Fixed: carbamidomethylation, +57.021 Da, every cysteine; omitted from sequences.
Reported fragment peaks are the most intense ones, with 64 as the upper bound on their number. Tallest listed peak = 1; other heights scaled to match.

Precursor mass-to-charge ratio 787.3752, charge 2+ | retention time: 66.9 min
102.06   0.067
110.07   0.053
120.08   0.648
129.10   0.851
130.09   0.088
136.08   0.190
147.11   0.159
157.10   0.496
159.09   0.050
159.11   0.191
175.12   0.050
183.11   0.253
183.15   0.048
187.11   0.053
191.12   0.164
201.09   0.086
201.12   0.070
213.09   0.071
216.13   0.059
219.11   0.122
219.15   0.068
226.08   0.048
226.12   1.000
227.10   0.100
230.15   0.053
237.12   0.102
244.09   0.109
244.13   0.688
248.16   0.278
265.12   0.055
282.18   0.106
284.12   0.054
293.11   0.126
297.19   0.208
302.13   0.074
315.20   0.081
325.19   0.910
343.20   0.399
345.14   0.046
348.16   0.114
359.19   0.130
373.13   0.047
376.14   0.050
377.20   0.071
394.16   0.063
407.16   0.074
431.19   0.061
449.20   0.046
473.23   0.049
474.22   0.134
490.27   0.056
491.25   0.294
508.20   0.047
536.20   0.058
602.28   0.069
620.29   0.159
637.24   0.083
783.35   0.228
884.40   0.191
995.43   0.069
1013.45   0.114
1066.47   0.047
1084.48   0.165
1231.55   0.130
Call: (carb)-LSVFAETYENETK
Probability: 99%
Other possibilities: n/a
Mods: carbamylation on the N-terminus
Precursor error: +3.2 ppm
Precursor neutral mass: 1572.736 Da
Assignments:
102.06  imm E
120.08  imm F
129.10  a1
130.09  y1-NH3
136.08  imm Y
147.11  y1
157.10  b1
159.11  int SV-CO
187.11  int SV
191.12  int FA-CO
201.09  int AE
216.13  a2
219.11  int FA
226.08  int EN-H2O
226.12  b2-H2O
230.15  y2-H2O
237.12  int TY-CO
244.09  int EN
244.13  b2
248.16  y2
265.12  int TY
284.12  int AET-H2O
293.11  int YE
302.13  int AET
315.20  a3
325.19  b3-H2O
343.20  b3
345.14  int NET
348.16  int FAE
359.19  y3-H2O
373.13  int ENE
377.20  y3
394.16  int ETY
407.16  int YEN
449.20  int FAET
473.23  y4-H2O
474.22  y4-NH3
490.27  b4
491.25  y4
508.20  int TYEN
536.20  int YENE
602.28  y5-H2O
620.29  y5
783.35  y6
884.40  y7
995.43  y8-H2O
1013.45  y8
1066.47  y9-H2O
1084.48  y9
1231.55  y10

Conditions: Sample source (organism): Homo sapiens. Conditions of this sample: clinical group: histologically normal; time: adult; material: monocytes; extract: basic reversed-phase peptide fractionation; method: basic reversed-phase fractionation, LTQ Orbitrap Velos; fraction: 05. Peptides were produced with trypsin as the protease. Acquired with HCD fragmentation.